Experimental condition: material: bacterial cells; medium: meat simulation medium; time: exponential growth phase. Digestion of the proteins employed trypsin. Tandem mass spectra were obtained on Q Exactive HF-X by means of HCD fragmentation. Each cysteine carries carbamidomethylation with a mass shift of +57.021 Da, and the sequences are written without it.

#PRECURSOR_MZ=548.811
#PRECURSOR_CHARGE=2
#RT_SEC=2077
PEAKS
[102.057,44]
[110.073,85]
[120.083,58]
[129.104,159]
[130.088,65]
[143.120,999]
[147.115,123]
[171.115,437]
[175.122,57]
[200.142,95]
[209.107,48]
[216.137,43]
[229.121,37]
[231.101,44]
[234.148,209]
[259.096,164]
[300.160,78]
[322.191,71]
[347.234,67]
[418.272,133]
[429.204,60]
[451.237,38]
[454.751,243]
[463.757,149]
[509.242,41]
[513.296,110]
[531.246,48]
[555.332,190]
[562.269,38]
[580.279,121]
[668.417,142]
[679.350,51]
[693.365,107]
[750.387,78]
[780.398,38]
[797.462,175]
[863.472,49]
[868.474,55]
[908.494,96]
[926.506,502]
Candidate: AVEELHAISK
Match probability: 99%
Modifications: none; Elemental formula: C48H81N13O16; Theoretical neutral mass: 1095.5924 Da; Cleavages seen: 9 of 9; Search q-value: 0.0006; Measured neutral mass: 1095.607 Da; Residues whose order the peaks leave open: none
Peak labels: 143.120: a2; 926.506: y8; 171.115: b2; 454.751: y8-H2O^2; 234.148: y2; 555.332: y5; 797.462: y7; 259.096: int. EE; 129.104: y1-H2O; 463.757: y8^2; 668.417: y6; 418.272: y4; 147.115: y1; 513.296: y9^2; 908.494: y8-H2O; 110.073: H immonium; 750.387: b7; 300.160: b3; 322.191: int. LHA; 347.234: y3; 130.088: y1-NH3; 429.204: b4; 679.350: b6; 863.472: b8; 209.107: int. HA; 231.101: int. EE-CO; 102.057: E immonium; 216.137: y2-H2O; 509.242: int. EELH; 451.237: int. ELHA; 229.121: int. VE